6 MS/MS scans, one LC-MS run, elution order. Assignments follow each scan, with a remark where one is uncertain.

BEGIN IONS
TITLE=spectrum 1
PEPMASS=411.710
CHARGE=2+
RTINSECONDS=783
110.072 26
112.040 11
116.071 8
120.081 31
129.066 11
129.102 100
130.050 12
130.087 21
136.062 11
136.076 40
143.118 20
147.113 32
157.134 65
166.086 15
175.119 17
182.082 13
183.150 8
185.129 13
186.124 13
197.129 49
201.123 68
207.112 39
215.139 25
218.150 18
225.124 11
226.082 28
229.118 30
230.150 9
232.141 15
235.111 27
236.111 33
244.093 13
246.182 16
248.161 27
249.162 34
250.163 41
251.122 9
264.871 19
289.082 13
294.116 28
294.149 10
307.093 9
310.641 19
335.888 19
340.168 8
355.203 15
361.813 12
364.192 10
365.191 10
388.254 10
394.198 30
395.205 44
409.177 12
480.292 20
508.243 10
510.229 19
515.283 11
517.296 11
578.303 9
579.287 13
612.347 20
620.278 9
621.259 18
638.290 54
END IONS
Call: ALQDYGR
Certainty: probable
Peak labels: imm Y at 136.076, a2 at 157.134, y1 at 175.119, b2 at 185.129, y2 at 232.141, y5-H2O 2+ at 310.641, y3 at 395.205, y4 at 510.229, y5-H2O at 620.278, y5-NH3 at 621.259, y5 at 638.290

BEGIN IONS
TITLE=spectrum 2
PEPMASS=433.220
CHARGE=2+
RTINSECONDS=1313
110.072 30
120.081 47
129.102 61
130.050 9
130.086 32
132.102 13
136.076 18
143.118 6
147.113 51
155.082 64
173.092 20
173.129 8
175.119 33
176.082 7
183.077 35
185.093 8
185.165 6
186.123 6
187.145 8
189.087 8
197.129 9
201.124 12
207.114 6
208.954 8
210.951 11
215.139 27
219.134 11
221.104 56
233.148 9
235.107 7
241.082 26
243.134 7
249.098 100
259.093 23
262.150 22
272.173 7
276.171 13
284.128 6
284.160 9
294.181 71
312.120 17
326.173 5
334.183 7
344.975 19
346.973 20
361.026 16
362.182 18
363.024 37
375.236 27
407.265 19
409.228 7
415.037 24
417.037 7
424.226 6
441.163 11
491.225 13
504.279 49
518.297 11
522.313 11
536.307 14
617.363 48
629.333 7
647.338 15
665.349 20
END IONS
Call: EAEEIFK
Certainty: probable
Peak labels: imm F at 120.081, y1-H2O at 129.102, y1-NH3 at 130.086, y1 at 147.113, a2 at 173.092, b2-H2O at 183.077, y2-H2O at 276.171, y2 at 294.181, b3-H2O at 312.120, y3 at 407.265, b4-H2O at 441.163, y4-H2O at 518.297, y4 at 536.307, y5-H2O at 647.338, y5 at 665.349

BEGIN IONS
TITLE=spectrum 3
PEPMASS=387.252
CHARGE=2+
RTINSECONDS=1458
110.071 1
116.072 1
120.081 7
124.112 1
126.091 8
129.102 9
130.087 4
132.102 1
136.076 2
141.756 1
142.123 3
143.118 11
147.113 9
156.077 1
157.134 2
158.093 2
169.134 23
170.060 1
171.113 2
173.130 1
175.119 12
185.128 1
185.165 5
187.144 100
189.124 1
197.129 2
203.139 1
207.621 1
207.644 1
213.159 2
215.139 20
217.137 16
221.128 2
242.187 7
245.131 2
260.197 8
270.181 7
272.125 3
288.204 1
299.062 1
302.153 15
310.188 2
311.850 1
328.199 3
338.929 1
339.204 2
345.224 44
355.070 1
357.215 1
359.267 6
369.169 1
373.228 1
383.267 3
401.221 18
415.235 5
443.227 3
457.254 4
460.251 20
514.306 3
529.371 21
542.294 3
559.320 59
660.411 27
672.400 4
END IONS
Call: MIGVLIK
Certainty: uncertain
Peak labels: y1-H2O at 129.102, y1-NH3 at 130.087, y1 at 147.113, a2 at 217.137, y2-H2O at 242.187, b2 at 245.131, y2 at 260.197, b3 at 302.153, a4 at 373.228, b4 at 401.221, b5 at 514.306, y5 at 529.371

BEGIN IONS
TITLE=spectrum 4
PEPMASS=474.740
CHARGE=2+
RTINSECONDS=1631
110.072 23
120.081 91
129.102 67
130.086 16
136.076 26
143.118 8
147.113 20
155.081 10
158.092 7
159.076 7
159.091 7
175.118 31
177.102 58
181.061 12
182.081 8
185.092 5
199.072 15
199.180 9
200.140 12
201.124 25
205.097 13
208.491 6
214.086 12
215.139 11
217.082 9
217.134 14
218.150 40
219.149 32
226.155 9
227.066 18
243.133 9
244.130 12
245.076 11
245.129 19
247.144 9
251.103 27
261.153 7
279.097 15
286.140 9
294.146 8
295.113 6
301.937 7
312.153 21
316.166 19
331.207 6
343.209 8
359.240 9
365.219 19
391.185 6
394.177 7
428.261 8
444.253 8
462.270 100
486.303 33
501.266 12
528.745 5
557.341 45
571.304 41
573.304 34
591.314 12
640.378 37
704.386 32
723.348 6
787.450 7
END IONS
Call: EDIEPFAK
Certainty: secure
Peak labels: imm F at 120.081, y1-H2O at 129.102, y1-NH3 at 130.086, y1 at 147.113, y2-H2O at 200.140, y2-NH3 at 201.124, a2 at 217.082, y2 at 218.150, b2-H2O at 227.066, b2 at 245.076, internal-PFA at 316.166, y3 at 365.219, y4 at 462.270, y5-H2O at 573.304, y5 at 591.314

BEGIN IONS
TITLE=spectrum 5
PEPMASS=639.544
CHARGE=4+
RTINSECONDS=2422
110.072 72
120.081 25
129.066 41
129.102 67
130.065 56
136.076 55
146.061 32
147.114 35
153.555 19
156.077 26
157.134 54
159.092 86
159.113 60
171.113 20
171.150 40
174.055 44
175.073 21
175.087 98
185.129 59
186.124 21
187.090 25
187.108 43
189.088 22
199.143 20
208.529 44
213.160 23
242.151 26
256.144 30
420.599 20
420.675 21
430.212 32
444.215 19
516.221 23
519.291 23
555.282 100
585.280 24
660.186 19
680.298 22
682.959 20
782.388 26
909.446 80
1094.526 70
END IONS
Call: no peptide assigned

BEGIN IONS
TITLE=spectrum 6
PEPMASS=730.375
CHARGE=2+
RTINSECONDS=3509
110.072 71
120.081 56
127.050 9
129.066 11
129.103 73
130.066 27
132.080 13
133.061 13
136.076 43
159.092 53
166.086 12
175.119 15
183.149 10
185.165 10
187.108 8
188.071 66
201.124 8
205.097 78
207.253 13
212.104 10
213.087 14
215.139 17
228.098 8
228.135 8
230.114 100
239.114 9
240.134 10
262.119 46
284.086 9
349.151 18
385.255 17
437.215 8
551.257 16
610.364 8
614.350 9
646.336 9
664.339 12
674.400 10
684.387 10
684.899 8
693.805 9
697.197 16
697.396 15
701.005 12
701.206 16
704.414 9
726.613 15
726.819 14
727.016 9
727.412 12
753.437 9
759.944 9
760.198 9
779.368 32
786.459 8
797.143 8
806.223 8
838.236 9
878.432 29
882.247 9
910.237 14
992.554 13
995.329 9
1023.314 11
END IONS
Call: no reliable match

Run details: Digestion protease: trypsin. Precursors were fragmented using HCD; instrument: Q Exactive.